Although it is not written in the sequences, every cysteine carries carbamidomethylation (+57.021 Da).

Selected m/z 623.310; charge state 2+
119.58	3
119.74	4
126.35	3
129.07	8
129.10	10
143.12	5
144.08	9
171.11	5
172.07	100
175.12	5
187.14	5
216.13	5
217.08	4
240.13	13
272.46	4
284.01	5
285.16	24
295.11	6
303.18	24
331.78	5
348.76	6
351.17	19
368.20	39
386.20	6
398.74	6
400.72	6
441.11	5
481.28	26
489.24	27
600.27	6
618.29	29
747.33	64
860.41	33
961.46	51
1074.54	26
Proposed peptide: (+43.01)-QITIEEGEQR
Est. probability: 0.99
Other contenders: nothing close
Elemental formula: C50H84N16O21; Theoretical neutral mass: 1244.5997 Da; Neutral mass: 1244.605 Da; Residues whose order the peaks leave open: G7-E8
Peak identities: 175.12 = y_1 | 303.18 = y_2 | 489.24 = y_4 | 618.29 = y_5 | 747.33 = y_6 | 860.41 = y_7 | 961.46 = y_8 | 1074.54 = y_9 | 172.07 = b_1 | 285.16 = b_2 | 386.20 = b_3 | 600.27 = y_5-H2O | 368.20 = b_3-H2O | 481.28 = b_4-H2O | 144.08 = a_1

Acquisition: Sample species: Homo sapiens. The protein sample was treated with trypsin for digestion. The fragments were produced by HCD.